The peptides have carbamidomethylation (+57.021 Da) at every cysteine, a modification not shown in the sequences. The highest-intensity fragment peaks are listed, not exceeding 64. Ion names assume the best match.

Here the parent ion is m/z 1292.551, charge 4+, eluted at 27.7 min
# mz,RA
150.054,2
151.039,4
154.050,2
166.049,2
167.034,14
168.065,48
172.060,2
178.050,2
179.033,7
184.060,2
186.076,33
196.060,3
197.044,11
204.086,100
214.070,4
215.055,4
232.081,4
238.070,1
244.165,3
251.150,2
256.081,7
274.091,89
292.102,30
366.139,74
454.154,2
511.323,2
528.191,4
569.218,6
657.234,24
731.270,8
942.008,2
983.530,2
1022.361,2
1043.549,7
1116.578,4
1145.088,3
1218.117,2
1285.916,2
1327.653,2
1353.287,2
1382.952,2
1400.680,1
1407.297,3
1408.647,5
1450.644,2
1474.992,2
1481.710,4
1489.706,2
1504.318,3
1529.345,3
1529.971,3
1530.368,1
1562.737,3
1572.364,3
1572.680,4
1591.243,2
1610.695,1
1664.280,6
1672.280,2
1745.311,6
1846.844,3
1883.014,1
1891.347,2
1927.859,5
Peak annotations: none
Peptide candidates: unidentified

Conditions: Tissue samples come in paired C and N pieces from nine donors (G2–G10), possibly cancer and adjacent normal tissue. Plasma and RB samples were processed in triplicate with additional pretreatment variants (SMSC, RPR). Protein digestion was performed with trypsin. Fragmentation method: HCD.